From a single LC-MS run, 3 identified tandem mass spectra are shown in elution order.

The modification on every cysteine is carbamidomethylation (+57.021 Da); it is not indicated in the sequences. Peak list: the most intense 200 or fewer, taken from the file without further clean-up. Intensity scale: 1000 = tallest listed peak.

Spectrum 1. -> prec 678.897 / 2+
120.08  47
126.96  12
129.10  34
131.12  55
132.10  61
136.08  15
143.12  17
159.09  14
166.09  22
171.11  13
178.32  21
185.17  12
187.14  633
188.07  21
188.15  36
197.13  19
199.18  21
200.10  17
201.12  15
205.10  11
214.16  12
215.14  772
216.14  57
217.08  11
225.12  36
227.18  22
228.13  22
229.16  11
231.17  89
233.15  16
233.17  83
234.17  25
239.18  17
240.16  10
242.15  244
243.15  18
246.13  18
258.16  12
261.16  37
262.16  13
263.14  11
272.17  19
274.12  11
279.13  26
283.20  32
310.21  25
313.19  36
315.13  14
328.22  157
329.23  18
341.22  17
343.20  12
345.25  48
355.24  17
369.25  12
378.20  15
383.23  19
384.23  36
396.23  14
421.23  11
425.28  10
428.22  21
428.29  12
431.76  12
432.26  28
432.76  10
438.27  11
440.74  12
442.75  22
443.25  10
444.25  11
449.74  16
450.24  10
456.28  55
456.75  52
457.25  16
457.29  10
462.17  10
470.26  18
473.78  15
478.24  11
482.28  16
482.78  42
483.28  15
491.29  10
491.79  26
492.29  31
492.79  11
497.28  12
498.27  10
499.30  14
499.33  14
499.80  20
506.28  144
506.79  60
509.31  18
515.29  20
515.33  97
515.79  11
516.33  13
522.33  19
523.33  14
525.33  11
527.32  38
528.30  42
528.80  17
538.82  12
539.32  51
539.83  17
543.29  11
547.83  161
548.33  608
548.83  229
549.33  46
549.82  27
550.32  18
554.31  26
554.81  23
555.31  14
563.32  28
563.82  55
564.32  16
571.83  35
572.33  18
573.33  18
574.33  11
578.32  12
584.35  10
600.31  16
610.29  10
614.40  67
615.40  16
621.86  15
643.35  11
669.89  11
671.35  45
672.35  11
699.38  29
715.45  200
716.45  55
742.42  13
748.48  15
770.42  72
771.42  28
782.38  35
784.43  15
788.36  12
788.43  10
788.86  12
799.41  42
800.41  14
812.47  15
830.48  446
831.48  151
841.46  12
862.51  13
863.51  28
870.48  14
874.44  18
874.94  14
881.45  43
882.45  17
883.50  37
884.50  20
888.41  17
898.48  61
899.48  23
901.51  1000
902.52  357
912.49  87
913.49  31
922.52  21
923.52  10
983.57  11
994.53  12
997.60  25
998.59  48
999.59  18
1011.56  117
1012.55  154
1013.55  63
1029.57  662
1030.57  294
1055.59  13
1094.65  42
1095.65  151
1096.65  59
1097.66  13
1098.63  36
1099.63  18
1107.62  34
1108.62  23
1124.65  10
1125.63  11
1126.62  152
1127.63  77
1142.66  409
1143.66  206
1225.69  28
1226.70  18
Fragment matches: 132.10 y1, 143.12 internal AV-CO, 171.11 internal AV, 187.14 a2, 188.15 a2 iso1, 197.13 b2-H2O, 199.18 internal LL-CO, 200.10 internal QA, 201.12 internal TV, 214.16 internal LQ-CO, 215.14 b2, 216.14 b2 iso1, 217.08 internal DT, 227.18 internal LL, 228.13 internal GAV, 231.17 y2, 242.15 internal LQ, 243.15 internal LQ iso1, 310.21 b3-H2O, 313.19 internal LQA, 315.13 internal QAD, 328.22 b3, 329.23 b3 iso1, 341.22 y4-H2O, 355.24 internal LLQ, 428.22 internal LQAD, 428.29 a4, 438.27 b4-H2O, 456.28 b4, 457.29 b4 iso1, 499.33 a5, 506.28 y10-H2O^2, 506.79 y10-H2O^2 iso1, 509.31 b5-H2O, 515.29 y10^2, 515.33 y5, 515.79 y10^2 iso1, 516.33 y5 iso1, 527.32 b5, 528.30 b10^2, 528.80 b10^2 iso1, 563.32 y11-NH3^2, 563.82 b11^2, 564.32 b11^2 iso1, 571.83 y11^2, 572.33 y11^2 iso1, 614.40 y6, 615.40 y6 iso1, 669.89 parent-H2O^2, 715.45 y7, 716.45 y7 iso1, 812.47 y8-H2O, 830.48 y8, 831.48 y8 iso1, 883.50 y9-H2O, 884.50 y9-H2O iso1, 901.51 y9, 902.52 y9 iso1, 1011.56 y10-H2O, 1012.55 y10-NH3, 1013.55 y10-NH3 iso1, 1029.57 y10, 1030.57 y10 iso1, 1055.59 b10, 1098.63 a11, 1099.63 a11 iso1, 1124.65 y11-H2O, 1125.63 y11-NH3, 1126.62 b11, 1127.63 b11 iso1, 1142.66 y11, 1143.66 y11 iso1, 1225.69 b12, 1226.70 b12 iso1
Likeliest peptide: TLLQADTVRGAVL, 99%

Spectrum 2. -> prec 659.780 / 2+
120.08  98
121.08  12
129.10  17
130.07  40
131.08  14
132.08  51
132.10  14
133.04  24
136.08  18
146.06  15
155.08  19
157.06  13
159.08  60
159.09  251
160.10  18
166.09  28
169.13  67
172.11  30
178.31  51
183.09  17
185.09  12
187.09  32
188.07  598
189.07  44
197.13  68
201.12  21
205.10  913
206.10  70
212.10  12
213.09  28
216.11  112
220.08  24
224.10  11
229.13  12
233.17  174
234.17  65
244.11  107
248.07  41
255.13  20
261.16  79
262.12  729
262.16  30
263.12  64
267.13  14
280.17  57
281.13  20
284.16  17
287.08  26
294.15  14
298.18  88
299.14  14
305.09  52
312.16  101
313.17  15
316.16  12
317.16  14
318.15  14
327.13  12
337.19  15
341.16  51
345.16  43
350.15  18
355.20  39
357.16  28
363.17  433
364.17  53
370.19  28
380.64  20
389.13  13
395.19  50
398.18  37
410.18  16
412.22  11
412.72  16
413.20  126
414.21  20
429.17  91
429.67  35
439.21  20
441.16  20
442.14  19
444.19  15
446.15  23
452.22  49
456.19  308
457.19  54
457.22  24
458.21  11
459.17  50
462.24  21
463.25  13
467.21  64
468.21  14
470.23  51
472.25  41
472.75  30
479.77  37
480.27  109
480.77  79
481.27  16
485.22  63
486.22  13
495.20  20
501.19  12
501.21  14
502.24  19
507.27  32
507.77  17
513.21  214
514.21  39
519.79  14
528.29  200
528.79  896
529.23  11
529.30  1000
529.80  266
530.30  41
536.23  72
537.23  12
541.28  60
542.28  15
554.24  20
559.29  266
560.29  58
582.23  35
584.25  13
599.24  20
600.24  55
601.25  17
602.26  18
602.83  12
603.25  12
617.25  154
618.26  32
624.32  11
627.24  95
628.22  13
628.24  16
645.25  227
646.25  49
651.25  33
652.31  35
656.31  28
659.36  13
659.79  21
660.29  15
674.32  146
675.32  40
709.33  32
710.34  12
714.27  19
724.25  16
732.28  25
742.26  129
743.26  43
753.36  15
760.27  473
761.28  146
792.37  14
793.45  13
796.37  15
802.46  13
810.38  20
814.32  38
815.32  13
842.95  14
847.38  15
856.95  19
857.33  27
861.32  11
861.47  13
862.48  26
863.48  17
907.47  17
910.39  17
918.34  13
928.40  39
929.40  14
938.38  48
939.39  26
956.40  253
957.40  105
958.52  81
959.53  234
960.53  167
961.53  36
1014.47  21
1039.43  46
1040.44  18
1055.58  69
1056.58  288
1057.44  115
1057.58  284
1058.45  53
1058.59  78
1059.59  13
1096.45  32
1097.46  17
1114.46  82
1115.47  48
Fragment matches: 131.08 internal TG-CO, 133.04 a1, 155.08 internal GP, 159.08 internal TG, 159.09 Imm-W, 160.10 Imm-W iso1, 169.13 internal PV-CO, 185.09 internal DP-CO, 187.09 y1-H2O, 197.13 internal PV, 201.12 internal VT, 205.10 y1, 206.10 y1 iso1, 212.10 internal GPG, 213.09 internal DP, 220.08 a2, 244.11 y2-H2O, 248.07 b2, 262.12 y2, 263.12 y2 iso1, 280.17 internal PVT-H2O, 287.08 b3-H2O, 298.18 internal PVT, 299.14 internal SGPG, 305.09 b3, 312.16 internal DPV, 341.16 internal PGW, 345.16 y3-H2O, 355.20 internal PVTG, 363.17 y3, 364.17 y3 iso1, 398.18 internal GPGW, 413.20 internal DPVT, 414.21 internal DPVT iso1, 441.16 b5-H2O, 456.19 internal PGWD, 457.19 internal PGWD iso1, 459.17 b5, 462.24 y4, 541.28 y5-H2O, 542.28 y5-H2O iso1, 559.29 y5, 560.29 y5 iso1, 617.25 a6, 618.26 a6 iso1, 627.24 b6-H2O, 628.24 b6-H2O iso1, 645.25 b6, 646.25 b6 iso1, 652.31 internal PGWDPV, 656.31 y6-H2O, 674.32 y6, 675.32 y6 iso1, 732.28 a7, 742.26 b7-H2O, 743.26 b7-H2O iso1, 760.27 b7, 761.28 b7 iso1, 857.33 b8, 928.40 a9, 929.40 a9 iso1, 938.38 b9-H2O, 939.39 b9-H2O iso1, 956.40 b9, 957.40 b9 iso1, 1014.47 y9, 1039.43 b10-H2O, 1040.44 b10-H2O iso1, 1057.44 b10, 1058.45 b10 iso1, 1096.45 b11-H2O, 1097.46 b11-H2O iso1, 1114.46 b11, 1115.47 b11 iso1
Likeliest peptide: CSGPGWDPVTGW, 99%

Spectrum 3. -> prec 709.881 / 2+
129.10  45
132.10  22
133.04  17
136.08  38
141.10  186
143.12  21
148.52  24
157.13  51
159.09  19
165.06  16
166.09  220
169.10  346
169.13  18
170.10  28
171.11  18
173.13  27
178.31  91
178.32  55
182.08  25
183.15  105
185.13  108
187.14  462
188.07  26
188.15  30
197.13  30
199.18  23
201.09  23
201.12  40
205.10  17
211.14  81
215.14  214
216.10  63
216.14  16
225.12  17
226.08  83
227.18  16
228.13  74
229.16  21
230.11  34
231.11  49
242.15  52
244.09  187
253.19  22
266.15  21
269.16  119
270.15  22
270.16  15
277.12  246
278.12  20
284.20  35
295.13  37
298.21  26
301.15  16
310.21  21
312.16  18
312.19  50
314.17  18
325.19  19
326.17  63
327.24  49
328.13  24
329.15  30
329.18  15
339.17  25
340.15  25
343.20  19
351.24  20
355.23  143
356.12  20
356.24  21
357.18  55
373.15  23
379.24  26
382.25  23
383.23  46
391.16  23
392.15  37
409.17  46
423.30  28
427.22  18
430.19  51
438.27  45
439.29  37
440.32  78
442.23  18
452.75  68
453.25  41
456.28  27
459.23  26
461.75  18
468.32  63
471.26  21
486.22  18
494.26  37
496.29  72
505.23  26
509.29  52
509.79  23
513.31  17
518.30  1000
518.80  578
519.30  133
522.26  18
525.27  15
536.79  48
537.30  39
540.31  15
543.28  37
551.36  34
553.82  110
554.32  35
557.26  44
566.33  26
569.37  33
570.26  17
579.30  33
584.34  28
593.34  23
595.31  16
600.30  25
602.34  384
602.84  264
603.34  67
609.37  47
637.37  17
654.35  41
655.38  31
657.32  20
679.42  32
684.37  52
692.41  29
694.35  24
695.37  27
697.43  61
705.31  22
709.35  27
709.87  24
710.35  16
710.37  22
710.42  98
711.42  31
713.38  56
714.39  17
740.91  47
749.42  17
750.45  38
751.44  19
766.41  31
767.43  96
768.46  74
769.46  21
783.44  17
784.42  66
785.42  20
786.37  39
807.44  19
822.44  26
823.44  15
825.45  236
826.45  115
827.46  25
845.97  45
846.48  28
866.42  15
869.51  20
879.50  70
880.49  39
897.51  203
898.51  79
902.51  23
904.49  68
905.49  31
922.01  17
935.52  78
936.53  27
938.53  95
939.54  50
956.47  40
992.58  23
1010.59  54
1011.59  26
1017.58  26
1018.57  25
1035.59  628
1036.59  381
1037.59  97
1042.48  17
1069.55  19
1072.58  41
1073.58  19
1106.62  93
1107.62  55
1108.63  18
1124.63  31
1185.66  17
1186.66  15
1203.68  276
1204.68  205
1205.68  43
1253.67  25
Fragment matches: 157.13 a2, 166.09 y1, 185.13 b2, 277.12 y2-H2O, 278.12 y2-H2O iso1, 295.13 y2, 298.21 b3, 327.24 a4, 355.23 b4, 356.24 b4 iso1, 391.16 y3-H2O, 392.15 y3-NH3, 409.17 y3, 440.32 a5, 468.32 b5, 505.23 y4-NH3, 522.26 y4, 551.36 b6-H2O, 569.37 b6, 679.42 b7-H2O, 697.43 b7, 705.31 y6-NH3, 750.45 b8-H2O, 751.44 b8-NH3, 768.46 b8, 769.46 b8 iso1, 869.51 a9, 879.50 b9-H2O, 897.51 b9, 898.51 b9 iso1, 992.58 b10-H2O, 1010.59 b10, 1011.59 b10 iso1, 1106.62 b11-H2O, 1107.62 b11-H2O iso1, 1108.63 b11-H2O iso2, 1124.63 b11, 1253.67 b12
Likeliest peptide: LALGLTQAEINEF, 99%

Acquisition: Sample origin: Homo sapiens. Sample conditions: method: Orbitrap Fusion Lumos, chymotrypsin digest, EThcD. Peptides were generated by digestion with chymotrypsin. For these spectra the fragmentation method was HCD.